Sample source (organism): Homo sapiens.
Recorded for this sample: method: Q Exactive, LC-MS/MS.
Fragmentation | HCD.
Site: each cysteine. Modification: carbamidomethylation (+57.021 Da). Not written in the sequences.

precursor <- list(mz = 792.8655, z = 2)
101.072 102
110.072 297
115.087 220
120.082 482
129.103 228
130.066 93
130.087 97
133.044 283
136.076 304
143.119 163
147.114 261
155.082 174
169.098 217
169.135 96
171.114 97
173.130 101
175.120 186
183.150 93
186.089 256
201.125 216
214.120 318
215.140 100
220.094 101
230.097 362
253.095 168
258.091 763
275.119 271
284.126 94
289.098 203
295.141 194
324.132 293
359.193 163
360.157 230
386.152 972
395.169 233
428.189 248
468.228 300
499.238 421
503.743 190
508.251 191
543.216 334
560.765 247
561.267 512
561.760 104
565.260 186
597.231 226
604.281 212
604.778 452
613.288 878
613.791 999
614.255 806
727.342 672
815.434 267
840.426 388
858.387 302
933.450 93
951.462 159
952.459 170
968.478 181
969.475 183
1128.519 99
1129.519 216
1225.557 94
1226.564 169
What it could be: {"[Gln->pyro-Glu]-QFTPCQLLADHANS": "very high, 99%"}
Modifications: cyclisation to pyroglutamate on the N-terminus
Monoisotopic mass: 1583.7038 Da
Precursor error: +7.9 ppm
Intensity explained: 55%
Backbone bonds with an ion: 9 of 13
Protein match: Trifunctional enzyme subunit alpha, mitochondrial (HADHA, P40939)
Protein's organism: Homo sapiens
Precursor neutral mass: 1583.716 Da
Stretches of unproven order: Q1-T3, H11-A12, N13-S14
Explained peaks: 101.07 immonium Q, 110.07 immonium H, 120.08 immonium F, 133.04 immonium C(cam), 220.09 y_2, 324.13 internal ADH, 360.16 b_3, 386.15 internal PCQ, 395.17 internal ADHA, 428.19 y_4, 499.24 internal PCQL, 543.22 y_5, 597.23 y_6-NH3, 604.28 y_11-H2O^2, 604.78 y_11-NH3^2, 613.29 y_11^2, 613.79 y_11^2 13C, 614.26 y_6, 727.34 y_7, 840.43 y_8, 858.39 b_7, 951.46 y_9-NH3, 952.46 y_9-NH3 13C, 968.48 y_9, 969.48 y_9 13C, 1128.52 y_10, 1225.56 y_11